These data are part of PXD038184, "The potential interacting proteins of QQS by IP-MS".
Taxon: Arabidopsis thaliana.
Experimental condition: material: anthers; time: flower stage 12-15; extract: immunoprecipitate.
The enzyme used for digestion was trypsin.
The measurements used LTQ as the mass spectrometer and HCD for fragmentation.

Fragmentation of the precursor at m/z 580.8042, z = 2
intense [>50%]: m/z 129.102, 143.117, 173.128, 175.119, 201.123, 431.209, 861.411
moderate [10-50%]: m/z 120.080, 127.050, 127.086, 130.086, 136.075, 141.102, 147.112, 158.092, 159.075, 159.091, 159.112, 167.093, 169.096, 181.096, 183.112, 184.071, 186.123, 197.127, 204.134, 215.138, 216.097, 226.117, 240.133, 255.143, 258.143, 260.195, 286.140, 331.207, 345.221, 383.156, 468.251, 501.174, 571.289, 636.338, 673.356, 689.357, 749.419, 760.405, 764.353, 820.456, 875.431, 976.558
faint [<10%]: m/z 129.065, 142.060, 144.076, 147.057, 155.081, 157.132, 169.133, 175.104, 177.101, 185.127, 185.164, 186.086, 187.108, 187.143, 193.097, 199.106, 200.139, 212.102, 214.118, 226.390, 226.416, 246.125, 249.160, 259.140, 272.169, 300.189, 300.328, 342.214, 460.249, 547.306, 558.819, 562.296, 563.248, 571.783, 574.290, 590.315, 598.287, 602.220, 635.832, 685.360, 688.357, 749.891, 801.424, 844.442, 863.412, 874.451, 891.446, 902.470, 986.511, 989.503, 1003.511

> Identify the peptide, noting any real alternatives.
#1 SLVPC[Propionamide]NDTLK - high, 85%

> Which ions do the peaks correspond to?
147.112 (y1) | 260.195 (y2) | 590.315 (y5) | 764.353 (y6) | 861.411 (y7) | 431.209 (y7++) | 201.123 (b2) | 300.189 (b3) | 571.289 (b5) | 129.102 (y1-H2O) | 130.086 (y1-NH3) | 183.112 (b2-H2O) | 173.128 (a2) | 501.174 (internal PC[Propionamide]ND) | 602.220 (internal PC[Propionamide]NDT)

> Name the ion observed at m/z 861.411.
m/z 861.411 is assigned as y7, that is, the last 7 residues (PCNDTLK), charge 1+.

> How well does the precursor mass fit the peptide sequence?
The calculated value is m/z 580.8026, and the resulting error is +2.7 ppm.